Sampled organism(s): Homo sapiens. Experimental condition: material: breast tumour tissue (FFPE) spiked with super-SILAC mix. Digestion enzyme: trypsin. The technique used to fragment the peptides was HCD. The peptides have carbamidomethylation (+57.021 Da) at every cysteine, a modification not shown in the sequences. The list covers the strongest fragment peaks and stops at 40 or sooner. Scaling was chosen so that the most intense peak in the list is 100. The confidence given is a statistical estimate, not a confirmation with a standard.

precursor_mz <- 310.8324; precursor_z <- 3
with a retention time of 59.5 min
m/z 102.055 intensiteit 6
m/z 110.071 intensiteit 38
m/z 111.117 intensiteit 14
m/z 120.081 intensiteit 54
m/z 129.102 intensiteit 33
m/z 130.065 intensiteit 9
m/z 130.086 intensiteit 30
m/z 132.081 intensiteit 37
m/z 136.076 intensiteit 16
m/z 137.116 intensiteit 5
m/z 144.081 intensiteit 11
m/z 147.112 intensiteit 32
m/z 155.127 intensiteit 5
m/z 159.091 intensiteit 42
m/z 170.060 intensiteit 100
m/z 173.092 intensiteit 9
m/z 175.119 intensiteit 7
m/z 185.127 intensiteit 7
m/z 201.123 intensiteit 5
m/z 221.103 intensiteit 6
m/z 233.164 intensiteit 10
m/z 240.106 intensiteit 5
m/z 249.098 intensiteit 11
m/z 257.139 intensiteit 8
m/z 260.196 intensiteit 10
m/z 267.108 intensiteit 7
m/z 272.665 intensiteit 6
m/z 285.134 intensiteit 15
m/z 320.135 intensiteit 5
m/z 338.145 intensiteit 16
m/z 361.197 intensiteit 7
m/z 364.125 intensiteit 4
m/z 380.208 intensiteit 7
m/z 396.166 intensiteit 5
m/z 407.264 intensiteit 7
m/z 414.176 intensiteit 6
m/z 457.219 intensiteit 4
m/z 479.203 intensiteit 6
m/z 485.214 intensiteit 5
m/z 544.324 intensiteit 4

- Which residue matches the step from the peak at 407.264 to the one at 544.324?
  Delta = 137.060; match: histidine (H) (residue mass 137.059).

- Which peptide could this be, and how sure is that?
  #1 WAEHFIK - almost certain, 98%

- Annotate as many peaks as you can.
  {"102.055": "imm E", "110.071": "imm H", "120.081": "imm F", "129.102": "y1-H2O", "130.086": "y1-NH3", "147.112": "y1", "159.091": "imm W", "260.196": "y2", "272.665": "y4++", "320.135": "int AEH-H2O", "338.145": "int AEH", "396.166": "int EHF-H2O", "407.264": "y3", "414.176": "int EHF", "485.214": "int AEHF", "544.324": "y4"}

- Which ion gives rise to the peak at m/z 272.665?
  Ion y4++ is the peak at m/z 272.665: the last 4 residues (HFIK), charge 2+.